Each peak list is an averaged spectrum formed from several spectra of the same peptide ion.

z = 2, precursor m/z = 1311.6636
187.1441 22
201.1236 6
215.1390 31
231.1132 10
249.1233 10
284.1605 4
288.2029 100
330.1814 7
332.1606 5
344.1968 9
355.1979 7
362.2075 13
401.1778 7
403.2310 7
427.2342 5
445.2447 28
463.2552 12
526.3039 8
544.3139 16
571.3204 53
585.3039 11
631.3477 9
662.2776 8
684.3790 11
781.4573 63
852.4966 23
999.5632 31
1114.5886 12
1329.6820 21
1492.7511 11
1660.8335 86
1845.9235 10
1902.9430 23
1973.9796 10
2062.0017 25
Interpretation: TLFTVSAGGQPAYSQDFAPLPADIR
Reliability: very high
Calculated mass: 2621.3126 Da; Intensity explained: 88%; Taxon: Escherichia coli
Peak identities:
y2	288.2029
y3	403.2310
y5	571.3204
y7	781.4573
y8	852.4966
y9	999.5632
y10	1114.5886
y12	1329.6820
y13	1492.7511
y15	1660.8335
y17	1845.9235
y18	1902.9430
y19	1973.9796
b2	215.1390
b3	362.2075
b4	463.2552
b3-H2O	344.1968
b4-H2O	445.2447
b5-H2O	544.3139
b6-H2O	631.3477
a2	187.1441
int TV	201.1236
int FT-H2O	231.1132
int FT	249.1233
int PAY	332.1606
int PAYSQD	662.2776

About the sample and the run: The sample analysed here came from Escherichia coli. Precursor fragmentation: HCD.